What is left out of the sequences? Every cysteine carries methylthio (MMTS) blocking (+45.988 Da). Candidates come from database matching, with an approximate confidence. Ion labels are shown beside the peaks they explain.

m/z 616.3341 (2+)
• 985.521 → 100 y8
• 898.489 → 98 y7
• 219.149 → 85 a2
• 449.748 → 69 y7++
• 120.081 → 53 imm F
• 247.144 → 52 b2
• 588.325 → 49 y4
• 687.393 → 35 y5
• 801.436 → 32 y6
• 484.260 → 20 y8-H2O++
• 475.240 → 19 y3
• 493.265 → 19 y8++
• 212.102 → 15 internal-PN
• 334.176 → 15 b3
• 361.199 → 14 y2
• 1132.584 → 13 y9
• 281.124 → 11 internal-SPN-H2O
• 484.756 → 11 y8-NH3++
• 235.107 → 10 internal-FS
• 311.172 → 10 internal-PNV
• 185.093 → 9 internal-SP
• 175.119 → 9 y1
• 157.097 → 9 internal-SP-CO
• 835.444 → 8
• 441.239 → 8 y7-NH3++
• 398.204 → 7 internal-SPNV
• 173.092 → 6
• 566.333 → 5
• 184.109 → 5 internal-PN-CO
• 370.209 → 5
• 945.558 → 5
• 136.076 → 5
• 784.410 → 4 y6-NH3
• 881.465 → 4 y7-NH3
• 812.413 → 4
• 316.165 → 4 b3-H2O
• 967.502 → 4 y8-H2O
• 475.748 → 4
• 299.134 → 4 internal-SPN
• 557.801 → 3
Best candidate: VFSPNVLNWR (prob. 0.99)
Modified residues: none
Molecular formula: C58H86N16O14
Theoretical neutral mass: 1230.6509 Da
Mass error: +2.2 ppm
Intensity explained: 95%
Cleavages seen: 9 of 9
Observed mass: 1230.654 Da

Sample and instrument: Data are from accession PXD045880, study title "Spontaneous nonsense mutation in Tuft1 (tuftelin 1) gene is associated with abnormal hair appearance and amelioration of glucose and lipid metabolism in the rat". Organism(s): Rattus norvegicus. Recorded for this sample: strain: BXH6 recombinant inbred; material: liver; genotype: Tuft1 nonsense mutant. Proteolysis was carried out with trypsin. Fragment spectra were generated by HCD and measured on Orbitrap Exploris 480.